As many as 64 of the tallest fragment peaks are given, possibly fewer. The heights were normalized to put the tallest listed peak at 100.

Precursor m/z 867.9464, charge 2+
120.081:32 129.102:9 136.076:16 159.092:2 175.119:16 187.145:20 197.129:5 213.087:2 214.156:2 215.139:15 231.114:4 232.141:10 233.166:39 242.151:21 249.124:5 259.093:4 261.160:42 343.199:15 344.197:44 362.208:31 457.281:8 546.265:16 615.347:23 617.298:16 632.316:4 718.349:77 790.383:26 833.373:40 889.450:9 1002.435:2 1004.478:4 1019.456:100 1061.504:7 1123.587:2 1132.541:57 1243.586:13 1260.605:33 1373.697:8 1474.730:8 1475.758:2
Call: IFTLQIWDTAGQE[+57.0215]R, probability 0.35; alternatively LFTLQIWDTAGQE[+57.0215]R, probability 0.35
The sequence fits with Ile and with Leu.
What each peak is, assuming the first:
120.081 32 immonium F
129.102 9 ?
136.076 16 ?
159.092 2 immonium W
175.119 16 y1
187.145 20 internal-TL-CO
197.129 5 internal-TL-H2O
213.087 2 ?
214.156 2 internal-LQ-CO
215.139 15 internal-TL
231.114 4 internal-FT-H2O
232.141 10 ?
233.166 39 a2
242.151 21 internal-LQ
249.124 5 internal-FT
259.093 4 ?
261.160 42 b2
343.199 15 internal-TLQ
344.197 44 b3-H2O
362.208 31 b3
457.281 8 b4-H2O
546.265 16 y4
615.347 23 ?
617.298 16 y5
632.316 4 ?
718.349 77 y6
790.383 26 ?
833.373 40 y7
889.450 9 ?
1002.435 2 y8-NH3
1004.478 4 ?
1019.456 100 y8
1061.504 7 ?
1123.587 2 ?
1132.541 57 y9
1243.586 13 ?
1260.605 33 y10
1373.697 8 ?
1474.730 8 y12
1475.758 2 ?

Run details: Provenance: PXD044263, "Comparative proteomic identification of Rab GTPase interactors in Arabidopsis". The sample comes from Arabidopsis thaliana. Sample details: strain: Col-0; material: roots; treatment: naphthyl acetic acid; dose: 5 µM; time: 3 days after treatment (17 days growth); medium: 0.3x Murashige and Skoog, 1% sucrose, liquid; extract: anti-GFP co-immunoprecipitation of crosslinked microsomes. Enzyme used for proteolysis: trypsin. The instrument was Q Exactive.